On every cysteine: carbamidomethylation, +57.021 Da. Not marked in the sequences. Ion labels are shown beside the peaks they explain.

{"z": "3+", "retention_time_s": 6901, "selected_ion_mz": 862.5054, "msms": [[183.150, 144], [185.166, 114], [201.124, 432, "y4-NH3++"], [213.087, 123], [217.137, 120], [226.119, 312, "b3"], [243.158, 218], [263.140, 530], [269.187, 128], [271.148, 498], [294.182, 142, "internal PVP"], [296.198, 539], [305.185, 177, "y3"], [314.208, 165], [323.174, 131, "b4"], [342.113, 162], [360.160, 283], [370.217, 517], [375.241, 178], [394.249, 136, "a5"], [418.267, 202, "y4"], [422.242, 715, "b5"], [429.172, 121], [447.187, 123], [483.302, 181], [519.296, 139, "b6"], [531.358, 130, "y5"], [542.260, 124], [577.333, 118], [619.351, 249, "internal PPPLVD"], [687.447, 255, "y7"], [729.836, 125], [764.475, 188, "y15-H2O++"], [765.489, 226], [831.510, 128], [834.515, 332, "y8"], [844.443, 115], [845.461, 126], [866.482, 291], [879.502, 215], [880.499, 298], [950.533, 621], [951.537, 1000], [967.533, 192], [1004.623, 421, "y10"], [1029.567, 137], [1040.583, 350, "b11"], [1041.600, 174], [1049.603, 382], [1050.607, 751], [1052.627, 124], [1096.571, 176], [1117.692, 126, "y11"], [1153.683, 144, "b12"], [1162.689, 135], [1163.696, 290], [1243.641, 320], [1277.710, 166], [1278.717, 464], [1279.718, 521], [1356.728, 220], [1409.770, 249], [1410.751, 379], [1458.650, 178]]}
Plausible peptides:
#1 PGAPVPPPLVDLVSELGIFGVIIGTK, probability 0.99
Formula: C123H201N27O33
Calculated monoisotopic mass: 2584.4880 Da
Precursor error: +2.5 ppm
Matched intensity: 27%
Observed mass: 2584.494 Da
Order not fixed by the main ion series: P1-A3, P7-D11, V13-E15, G17-I18, G20-V21, G24-K26

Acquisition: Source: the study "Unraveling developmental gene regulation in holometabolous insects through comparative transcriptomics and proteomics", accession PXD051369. Taxonomy: Bombyx mori. Recorded for this sample: material: whole animal; time: pupa, day 3 post-pupation; stage: pupa. The digest was prepared with trypsin. MS/MS on Orbitrap Exploris 480, fragmentation by HCD.